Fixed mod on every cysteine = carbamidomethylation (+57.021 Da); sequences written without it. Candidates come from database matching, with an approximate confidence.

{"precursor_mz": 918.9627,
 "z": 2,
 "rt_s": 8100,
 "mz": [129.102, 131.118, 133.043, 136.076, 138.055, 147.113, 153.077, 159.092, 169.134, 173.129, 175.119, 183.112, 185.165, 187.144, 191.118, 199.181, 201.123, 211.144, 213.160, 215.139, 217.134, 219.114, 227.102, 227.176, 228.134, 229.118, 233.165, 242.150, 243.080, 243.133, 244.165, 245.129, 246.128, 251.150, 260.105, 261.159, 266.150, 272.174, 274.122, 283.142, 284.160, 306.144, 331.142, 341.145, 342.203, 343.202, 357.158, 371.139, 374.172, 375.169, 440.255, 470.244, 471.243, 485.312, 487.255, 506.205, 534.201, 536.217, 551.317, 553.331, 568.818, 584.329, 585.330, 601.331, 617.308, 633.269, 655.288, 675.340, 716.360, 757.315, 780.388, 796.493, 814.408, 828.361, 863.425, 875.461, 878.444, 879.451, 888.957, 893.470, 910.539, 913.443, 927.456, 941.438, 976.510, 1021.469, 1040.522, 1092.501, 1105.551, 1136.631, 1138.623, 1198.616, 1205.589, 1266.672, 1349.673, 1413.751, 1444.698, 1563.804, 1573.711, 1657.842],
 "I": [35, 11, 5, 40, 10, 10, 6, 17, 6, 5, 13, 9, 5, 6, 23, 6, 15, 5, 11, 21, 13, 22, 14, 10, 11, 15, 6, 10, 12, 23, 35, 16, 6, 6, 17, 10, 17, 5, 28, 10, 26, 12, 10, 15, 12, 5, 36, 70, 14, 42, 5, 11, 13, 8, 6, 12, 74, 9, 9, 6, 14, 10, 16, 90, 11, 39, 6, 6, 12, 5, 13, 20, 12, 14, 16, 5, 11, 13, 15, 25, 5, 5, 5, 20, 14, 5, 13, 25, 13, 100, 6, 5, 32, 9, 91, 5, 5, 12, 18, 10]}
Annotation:
ion	m/z
y1 +R	175.12
y5	601.33
y6 +D	716.36
y7 +F	863.43
y8 +I	976.51
y9 +E	1105.55
y11 +PF	1349.67
y11++	675.34
y13 +TL	1563.80
b2 +LC	274.12
b3 +T	375.17
y4-NH3	487.26
b3-H2O	357.16
b4-H2O	470.24
a2	246.13
internal PFE	374.17
imm C(cam)	133.04
Candidate: LCTLPFEIFDPEISR (firm, 99%)
Mods: only the fixed ones; Chemical formula: C84H129N19O25S; Error: -1.0 ppm; Intensity explained: 24%; Bonds covered: 9 of 14; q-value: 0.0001; From protein: Lysophospholipid acyltransferase 7 (NEMVEDRAFT_v1g108675, A7S8D7); Taxon: Nematostella vectensis; Measured neutral mass: 1835.911 Da; Order taken from the database: L1-C2, P5-F6, P11-S14

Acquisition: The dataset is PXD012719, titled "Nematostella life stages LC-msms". Taxonomy: Nematostella vectensis. Enzymatic digestion was performed using trypsin. The instrument was Q Exactive, and the fragmentation method was HCD.